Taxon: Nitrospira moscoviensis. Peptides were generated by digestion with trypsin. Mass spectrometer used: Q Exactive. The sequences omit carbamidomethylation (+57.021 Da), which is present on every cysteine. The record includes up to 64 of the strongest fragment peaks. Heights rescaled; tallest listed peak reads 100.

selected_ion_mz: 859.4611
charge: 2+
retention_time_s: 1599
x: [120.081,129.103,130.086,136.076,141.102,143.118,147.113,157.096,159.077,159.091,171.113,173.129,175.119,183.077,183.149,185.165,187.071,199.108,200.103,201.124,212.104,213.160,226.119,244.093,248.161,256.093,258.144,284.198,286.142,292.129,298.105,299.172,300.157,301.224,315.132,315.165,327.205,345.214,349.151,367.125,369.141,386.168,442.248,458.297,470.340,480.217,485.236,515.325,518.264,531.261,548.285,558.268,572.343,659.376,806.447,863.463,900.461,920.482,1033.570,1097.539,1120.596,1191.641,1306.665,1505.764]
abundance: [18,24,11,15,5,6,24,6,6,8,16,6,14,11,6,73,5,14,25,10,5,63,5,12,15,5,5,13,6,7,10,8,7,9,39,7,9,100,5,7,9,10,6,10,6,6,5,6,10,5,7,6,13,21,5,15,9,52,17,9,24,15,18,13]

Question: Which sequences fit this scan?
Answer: IVAQDASLGGFSGGLPTK
Match probability: 0.99

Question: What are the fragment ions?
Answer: imm. F at 120.081, y1-H2O at 129.103, y1-NH3 at 130.086, internal-VA-CO at 143.118, y1 at 147.113, internal-AS at 159.077, internal-VA at 171.113, internal-SL-CO at 173.129, a2 at 185.165, internal-DA at 187.071, internal-PT at 199.108, internal-AQ at 200.103, internal-SL at 201.124, b2 at 213.160, internal-QD at 244.093, y2 at 248.161, internal-SLG at 258.144, b3 at 284.198, internal-GFS at 292.129, internal-VAQ at 299.172, internal-AQD at 315.132, internal-SLGG at 315.165, y3-H2O at 327.205, y3 at 345.214, internal-GGFS at 349.151, internal-AQDA at 386.168, y4 at 458.297, y5 at 515.325, y6 at 572.343, y7 at 659.376, y8 at 806.447, y9 at 863.463, y10 at 920.482, y11 at 1033.570, y12 at 1120.596, y13 at 1191.641, y14 at 1306.665, y16 at 1505.764

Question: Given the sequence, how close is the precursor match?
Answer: The error is +1.7 ppm, given a calculated m/z of 859.4596.

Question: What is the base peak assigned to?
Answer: The identity of the m/z 345.214 peak is y3: the last 3 residues (PTK), charge 1+.

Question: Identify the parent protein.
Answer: Methylated-DNA--protein-cysteine methyltransferase (ogt, A0A0K2GK77), residues 144 to 161.